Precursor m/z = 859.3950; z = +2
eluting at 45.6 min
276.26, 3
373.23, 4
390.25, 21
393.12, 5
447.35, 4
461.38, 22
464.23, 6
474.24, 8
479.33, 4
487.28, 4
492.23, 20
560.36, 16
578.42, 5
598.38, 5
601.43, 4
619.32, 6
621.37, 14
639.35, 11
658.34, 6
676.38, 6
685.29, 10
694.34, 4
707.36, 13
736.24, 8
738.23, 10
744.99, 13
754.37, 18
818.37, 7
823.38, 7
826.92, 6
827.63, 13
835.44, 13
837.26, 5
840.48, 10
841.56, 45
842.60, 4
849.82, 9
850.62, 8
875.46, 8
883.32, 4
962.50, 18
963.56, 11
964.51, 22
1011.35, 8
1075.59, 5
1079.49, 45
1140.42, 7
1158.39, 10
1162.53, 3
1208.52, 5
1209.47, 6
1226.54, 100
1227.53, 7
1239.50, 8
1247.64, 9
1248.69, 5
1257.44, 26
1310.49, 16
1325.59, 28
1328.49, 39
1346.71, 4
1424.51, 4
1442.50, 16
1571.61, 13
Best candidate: TGAYVFDEQM(+15.99)VANEK
Match probability: 90%
Chemical formula: C74H112N18O27S | Share of listed intensity explained: 70% | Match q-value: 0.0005 | Source protein: DUF4295 domain-containing protein (BatF92_21000, A0A0P0F0J7)
Ion assignments: {"y10": 1226.54, "y9": 1079.49, "b12": 1328.49, "y11": 1325.59, "b11": 1257.44, "y4": 461.38, "y8": 964.51, "y3": 390.25, "b5": 492.23, "b7": 754.37, "y5": 560.36, "b12-H2O": 1310.49, "b13": 1442.50, "b6-H2O": 621.37, "y6": 707.36, "b14": 1571.61, "y12 2+": 744.99, "y7": 835.44, "b6": 639.35, "b10": 1158.39, "b9": 1011.35, "b11-H2O": 1239.50, "b5-H2O": 474.24, "y7-NH3": 818.37, "y10 iso1": 1227.53, "b10-H2O": 1140.42, "a5": 464.23, "y10-NH3": 1209.47, "b4": 393.12, "y10-H2O": 1208.52, "y3-NH3": 373.23, "b8": 883.32, "b13-H2O": 1424.51, "y2": 276.26}

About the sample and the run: The sample analysed here came from Bacteroides thetaiotaomicron. Cells harvested in mid-exponential phase; soluble proteome by sonication, then SDS-PAGE with 10 gel slices and trypsin digestion; nano-UPLC C18 reversed-phase on LTQ-Orbitrap. Conditions of this sample: strain: 3731. Peptides were generated by digestion with trypsin. The measurements used LTQ Orbitrap Classic as the mass spectrometer and CID for fragmentation. Fragments were measured at unit resolution, so match them within 0.5 m/z.